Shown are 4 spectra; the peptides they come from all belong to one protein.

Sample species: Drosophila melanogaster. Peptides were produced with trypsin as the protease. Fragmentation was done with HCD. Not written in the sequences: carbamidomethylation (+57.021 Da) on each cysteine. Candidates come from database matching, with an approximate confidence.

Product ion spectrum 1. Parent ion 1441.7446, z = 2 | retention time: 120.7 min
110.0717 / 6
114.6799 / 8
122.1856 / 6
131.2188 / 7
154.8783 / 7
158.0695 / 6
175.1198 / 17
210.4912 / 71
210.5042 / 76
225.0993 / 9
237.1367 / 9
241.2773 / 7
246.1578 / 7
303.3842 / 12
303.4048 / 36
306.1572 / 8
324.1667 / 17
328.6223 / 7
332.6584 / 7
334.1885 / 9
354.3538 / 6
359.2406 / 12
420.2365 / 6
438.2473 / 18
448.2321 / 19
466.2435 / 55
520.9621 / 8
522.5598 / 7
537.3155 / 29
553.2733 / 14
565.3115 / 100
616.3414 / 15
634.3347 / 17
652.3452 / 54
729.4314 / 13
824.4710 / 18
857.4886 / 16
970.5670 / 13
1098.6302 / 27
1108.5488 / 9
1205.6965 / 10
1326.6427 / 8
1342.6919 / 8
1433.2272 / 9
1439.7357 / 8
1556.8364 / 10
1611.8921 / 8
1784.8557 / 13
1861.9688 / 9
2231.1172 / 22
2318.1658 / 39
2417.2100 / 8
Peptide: AAVSHVSPNGTSFALTEDQLQLQELAR (99%)
Fragment ions:
110.0717 / 6 (imm(H))
114.6799 / 8 (unknown)
122.1856 / 6 (unknown)
131.2188 / 7 (unknown)
154.8783 / 7 (unknown)
158.0695 / 6 (unknown)
175.1198 / 17 (y1)
210.4912 / 71 (unknown)
210.5042 / 76 (unknown)
225.0993 / 9 (SH internal)
237.1367 / 9 (HV internal)
241.2773 / 7 (unknown)
246.1578 / 7 (y2)
303.3842 / 12 (unknown)
303.4048 / 36 (unknown)
306.1572 / 8 (VSH-H2O internal)
324.1667 / 17 (VSH internal)
328.6223 / 7 (unknown)
332.6584 / 7 (unknown)
334.1885 / 9 (unknown)
354.3538 / 6 (unknown)
359.2406 / 12 (y3)
420.2365 / 6 (unknown)
438.2473 / 18 (a5)
448.2321 / 19 (b5-H2O)
466.2435 / 55 (b5)
520.9621 / 8 (unknown)
522.5598 / 7 (unknown)
537.3155 / 29 (a6)
553.2733 / 14 (unknown)
565.3115 / 100 (b6)
616.3414 / 15 (y5)
634.3347 / 17 (b7-H2O)
652.3452 / 54 (b7)
729.4314 / 13 (y6)
824.4710 / 18 (unknown)
857.4886 / 16 (y7)
970.5670 / 13 (y8)
1098.6302 / 27 (y9)
1108.5488 / 9 (b12)
1205.6965 / 10 (unknown)
1326.6427 / 8 (b14)
1342.6919 / 8 (y11)
1433.2272 / 9 (p-NH3++)
1439.7357 / 8 (b15)
1556.8364 / 10 (y13)
1611.8921 / 8 (unknown)
1784.8557 / 13 (b18)
1861.9688 / 9 (y16)
2231.1172 / 22 (y20)
2318.1658 / 39 (y21)
2417.2100 / 8 (y22)

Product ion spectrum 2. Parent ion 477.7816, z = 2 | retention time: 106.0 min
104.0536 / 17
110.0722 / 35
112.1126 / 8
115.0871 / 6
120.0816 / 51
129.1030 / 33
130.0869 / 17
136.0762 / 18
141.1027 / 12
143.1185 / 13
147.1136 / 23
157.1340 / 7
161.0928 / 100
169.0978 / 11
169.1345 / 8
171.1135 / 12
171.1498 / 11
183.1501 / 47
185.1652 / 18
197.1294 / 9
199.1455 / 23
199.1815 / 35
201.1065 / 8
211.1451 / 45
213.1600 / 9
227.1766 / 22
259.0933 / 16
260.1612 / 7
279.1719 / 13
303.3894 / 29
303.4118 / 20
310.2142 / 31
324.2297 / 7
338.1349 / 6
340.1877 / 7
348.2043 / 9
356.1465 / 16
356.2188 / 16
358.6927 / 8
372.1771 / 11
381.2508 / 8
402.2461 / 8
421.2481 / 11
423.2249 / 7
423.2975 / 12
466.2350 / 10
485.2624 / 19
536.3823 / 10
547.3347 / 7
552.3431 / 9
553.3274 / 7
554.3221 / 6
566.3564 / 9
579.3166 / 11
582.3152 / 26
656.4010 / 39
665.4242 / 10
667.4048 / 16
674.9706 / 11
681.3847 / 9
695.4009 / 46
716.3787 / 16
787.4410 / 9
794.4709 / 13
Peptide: LLEEPLVAA (99%)
Fragment ions:
104.0536 / 17 (unknown)
110.0722 / 35 (unknown)
112.1126 / 8 (unknown)
115.0871 / 6 (unknown)
120.0816 / 51 (unknown)
129.1030 / 33 (unknown)
130.0869 / 17 (unknown)
136.0762 / 18 (unknown)
141.1027 / 12 (unknown)
143.1185 / 13 (unknown)
147.1136 / 23 (unknown)
157.1340 / 7 (unknown)
161.0928 / 100 (y2)
169.0978 / 11 (unknown)
169.1345 / 8 (unknown)
171.1135 / 12 (unknown)
171.1498 / 11 (unknown)
183.1501 / 47 (unknown)
185.1652 / 18 (unknown)
197.1294 / 9 (unknown)
199.1455 / 23 (unknown)
199.1815 / 35 (a2)
201.1065 / 8 (unknown)
211.1451 / 45 (unknown)
213.1600 / 9 (unknown)
227.1766 / 22 (b2)
259.0933 / 16 (unknown)
260.1612 / 7 (y3)
279.1719 / 13 (unknown)
303.3894 / 29 (unknown)
303.4118 / 20 (unknown)
310.2142 / 31 (PLV internal)
324.2297 / 7 (unknown)
338.1349 / 6 (EEP-H2O internal)
340.1877 / 7 (EPL internal)
348.2043 / 9 (unknown)
356.1465 / 16 (EEP internal)
356.2188 / 16 (b3)
358.6927 / 8 (unknown)
372.1771 / 11 (LEE internal)
381.2508 / 8 (PLVA internal)
402.2461 / 8 (unknown)
421.2481 / 11 (unknown)
423.2249 / 7 (unknown)
423.2975 / 12 (unknown)
466.2350 / 10 (unknown)
485.2624 / 19 (b4)
536.3823 / 10 (unknown)
547.3347 / 7 (unknown)
552.3431 / 9 (unknown)
553.3274 / 7 (unknown)
554.3221 / 6 (a5)
566.3564 / 9 (unknown)
579.3166 / 11 (unknown)
582.3152 / 26 (b5)
656.4010 / 39 (unknown)
665.4242 / 10 (unknown)
667.4048 / 16 (a6)
674.9706 / 11 (unknown)
681.3847 / 9 (unknown)
695.4009 / 46 (b6)
716.3787 / 16 (unknown)
787.4410 / 9 (unknown)
794.4709 / 13 (b7)

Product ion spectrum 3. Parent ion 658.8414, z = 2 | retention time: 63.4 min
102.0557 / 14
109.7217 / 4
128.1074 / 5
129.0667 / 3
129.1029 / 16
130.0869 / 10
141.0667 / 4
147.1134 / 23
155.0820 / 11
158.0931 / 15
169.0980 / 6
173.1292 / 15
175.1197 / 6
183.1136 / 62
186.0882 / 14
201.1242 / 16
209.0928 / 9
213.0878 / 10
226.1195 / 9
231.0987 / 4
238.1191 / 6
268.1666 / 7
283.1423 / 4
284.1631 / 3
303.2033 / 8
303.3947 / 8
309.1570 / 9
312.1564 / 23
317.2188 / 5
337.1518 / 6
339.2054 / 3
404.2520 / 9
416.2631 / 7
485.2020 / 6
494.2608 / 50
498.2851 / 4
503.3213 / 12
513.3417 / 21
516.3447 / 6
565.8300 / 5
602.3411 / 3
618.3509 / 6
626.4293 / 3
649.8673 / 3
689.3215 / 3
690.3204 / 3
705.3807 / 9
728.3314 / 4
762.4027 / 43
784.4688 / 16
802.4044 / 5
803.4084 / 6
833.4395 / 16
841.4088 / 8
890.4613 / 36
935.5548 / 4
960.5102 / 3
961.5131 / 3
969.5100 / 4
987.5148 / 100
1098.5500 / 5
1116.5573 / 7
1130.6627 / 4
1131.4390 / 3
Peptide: VTEPGAGSDVSGIK (99%)
Fragment ions:
102.0557 / 14 (imm(E))
109.7217 / 4 (unknown)
128.1074 / 5 (unknown)
129.0667 / 3 (GA internal)
129.1029 / 16 (y1-H2O)
130.0869 / 10 (y1-NH3)
141.0667 / 4 (unknown)
147.1134 / 23 (y1)
155.0820 / 11 (PG internal)
158.0931 / 15 (unknown)
169.0980 / 6 (unknown)
173.1292 / 15 (a2)
175.1197 / 6 (unknown)
183.1136 / 62 (b2-H2O)
186.0882 / 14 (GAG internal)
201.1242 / 16 (b2)
209.0928 / 9 (unknown)
213.0878 / 10 (TE-H2O internal)
226.1195 / 9 (PGA internal)
231.0987 / 4 (TE internal)
238.1191 / 6 (unknown)
268.1666 / 7 (unknown)
283.1423 / 4 (PGAG internal)
284.1631 / 3 (unknown)
303.2033 / 8 (unknown)
303.3947 / 8 (unknown)
309.1570 / 9 (unknown)
312.1564 / 23 (b3-H2O)
317.2188 / 5 (y3)
337.1518 / 6 (unknown)
339.2054 / 3 (unknown)
404.2520 / 9 (y4)
416.2631 / 7 (unknown)
485.2020 / 6 (PGAGSD internal)
494.2608 / 50 (y11++)
498.2851 / 4 (unknown)
503.3213 / 12 (y5)
513.3417 / 21 (unknown)
516.3447 / 6 (unknown)
565.8300 / 5 (unknown)
602.3411 / 3 (unknown)
618.3509 / 6 (y6)
626.4293 / 3 (unknown)
649.8673 / 3 (unknown)
689.3215 / 3 (unknown)
690.3204 / 3 (unknown)
705.3807 / 9 (y7)
728.3314 / 4 (unknown)
762.4027 / 43 (y8)
784.4688 / 16 (unknown)
802.4044 / 5 (unknown)
803.4084 / 6 (unknown)
833.4395 / 16 (y9)
841.4088 / 8 (unknown)
890.4613 / 36 (y10)
935.5548 / 4 (unknown)
960.5102 / 3 (unknown)
961.5131 / 3 (unknown)
969.5100 / 4 (y11-H2O)
987.5148 / 100 (y11)
1098.5500 / 5 (y12-H2O)
1116.5573 / 7 (y12)
1130.6627 / 4 (unknown)
1131.4390 / 3 (unknown)

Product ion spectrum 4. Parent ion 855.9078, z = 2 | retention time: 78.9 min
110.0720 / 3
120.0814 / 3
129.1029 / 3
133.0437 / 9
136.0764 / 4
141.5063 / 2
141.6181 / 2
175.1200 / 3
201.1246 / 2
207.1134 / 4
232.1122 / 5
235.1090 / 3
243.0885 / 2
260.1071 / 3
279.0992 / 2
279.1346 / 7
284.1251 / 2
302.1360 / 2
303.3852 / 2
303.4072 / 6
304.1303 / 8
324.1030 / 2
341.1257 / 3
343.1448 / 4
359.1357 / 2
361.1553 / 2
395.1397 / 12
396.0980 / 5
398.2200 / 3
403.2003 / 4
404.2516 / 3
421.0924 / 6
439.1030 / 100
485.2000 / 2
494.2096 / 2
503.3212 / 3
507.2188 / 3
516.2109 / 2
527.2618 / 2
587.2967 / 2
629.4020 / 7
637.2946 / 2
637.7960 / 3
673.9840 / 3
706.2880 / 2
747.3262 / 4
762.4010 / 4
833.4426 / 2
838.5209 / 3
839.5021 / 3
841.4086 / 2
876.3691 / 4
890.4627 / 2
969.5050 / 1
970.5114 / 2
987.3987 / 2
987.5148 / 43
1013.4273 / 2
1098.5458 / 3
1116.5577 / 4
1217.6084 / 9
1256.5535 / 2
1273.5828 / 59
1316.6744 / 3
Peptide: AYCVTEPGAGSDVSGIK (99%)
Fragment ions:
110.0720 / 3 (unknown)
120.0814 / 3 (unknown)
129.1029 / 3 (y1-H2O)
133.0437 / 9 (imm(C(cam)))
136.0764 / 4 (imm(Y))
141.5063 / 2 (unknown)
141.6181 / 2 (unknown)
175.1200 / 3 (unknown)
201.1246 / 2 (unknown)
207.1134 / 4 (a2)
232.1122 / 5 (unknown)
235.1090 / 3 (b2)
243.0885 / 2 (unknown)
260.1071 / 3 (unknown)
279.0992 / 2 (unknown)
279.1346 / 7 (unknown)
284.1251 / 2 (EPG internal)
302.1360 / 2 (SDV internal)
303.3852 / 2 (unknown)
303.4072 / 6 (unknown)
304.1303 / 8 (unknown)
324.1030 / 2 (unknown)
341.1257 / 3 (unknown)
343.1448 / 4 (CVT-H2O internal)
359.1357 / 2 (unknown)
361.1553 / 2 (CVT internal)
395.1397 / 12 (b3)
396.0980 / 5 (unknown)
398.2200 / 3 (unknown)
403.2003 / 4 (unknown)
404.2516 / 3 (y4)
421.0924 / 6 (unknown)
439.1030 / 100 (unknown)
485.2000 / 2 (PGAGSD internal)
494.2096 / 2 (b4)
503.3212 / 3 (y5)
507.2188 / 3 (unknown)
516.2109 / 2 (unknown)
527.2618 / 2 (unknown)
587.2967 / 2 (unknown)
629.4020 / 7 (unknown)
637.2946 / 2 (unknown)
637.7960 / 3 (unknown)
673.9840 / 3 (unknown)
706.2880 / 2 (b6-H2O)
747.3262 / 4 (unknown)
762.4010 / 4 (y8)
833.4426 / 2 (y9)
838.5209 / 3 (unknown)
839.5021 / 3 (unknown)
841.4086 / 2 (unknown)
876.3691 / 4 (unknown)
890.4627 / 2 (y10)
969.5050 / 1 (y11-H2O)
970.5114 / 2 (y11-H2O 13C)
987.3987 / 2 (unknown)
987.5148 / 43 (y11)
1013.4273 / 2 (unknown)
1098.5458 / 3 (y12-H2O)
1116.5577 / 4 (y12)
1217.6084 / 9 (y13)
1256.5535 / 2 (unknown)
1273.5828 / 59 (unknown)
1316.6744 / 3 (y14)

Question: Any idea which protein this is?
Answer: Medium-chain specific acyl-CoA dehydrogenase, mitochondrial (Mcad, Q9VSA3).

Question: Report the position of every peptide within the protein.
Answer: AAVSHVSPNGTSFALTEDQLQLQELAR (23-49), LLEEPLVAA (145-153), AYCVTEPGAGSDVSGIK (153-169), VTEPGAGSDVSGIK (156-169).

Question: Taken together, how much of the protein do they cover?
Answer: Together they cover 52 out of 419 residues (12%).